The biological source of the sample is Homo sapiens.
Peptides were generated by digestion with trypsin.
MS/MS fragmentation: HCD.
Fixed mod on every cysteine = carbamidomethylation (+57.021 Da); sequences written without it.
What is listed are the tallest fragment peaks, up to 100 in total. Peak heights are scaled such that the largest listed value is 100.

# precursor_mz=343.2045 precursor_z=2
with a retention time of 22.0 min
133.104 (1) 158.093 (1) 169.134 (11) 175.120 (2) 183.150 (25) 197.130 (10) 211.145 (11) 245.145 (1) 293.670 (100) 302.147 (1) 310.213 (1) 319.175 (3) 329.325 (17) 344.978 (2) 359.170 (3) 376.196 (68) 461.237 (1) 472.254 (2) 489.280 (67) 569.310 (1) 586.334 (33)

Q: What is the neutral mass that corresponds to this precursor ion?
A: The value is 684.394 Da, the product of (m/z − 1.00728) and 2.

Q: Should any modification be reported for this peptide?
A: No modifications to list.

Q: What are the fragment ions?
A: 293.670 = y6 2+, 376.196 = y4, 489.280 = y5, 586.334 = y6, 183.150 = PL-CO internal, 211.145 = PL internal, 169.134 = a2, 197.130 = b2, 319.175 = y3, 359.170 = y4-NH3, 175.120 = y1, 472.254 = y5-NH3, 158.093 = y1-NH3, 569.310 = y6-NH3, 302.147 = y3-NH3, 245.145 = y5 2+, 310.213 = b3

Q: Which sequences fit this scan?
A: VPLGGSR [0.99]

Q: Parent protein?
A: ADP-ribosylation factor-like protein 4D (ARL4D, P49703), residues 62 to 68.

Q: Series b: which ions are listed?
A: b2 and b3.

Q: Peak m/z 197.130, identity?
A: The signal at m/z 197.130 is annotated b2: the first 2 residues (VP), charge 1+.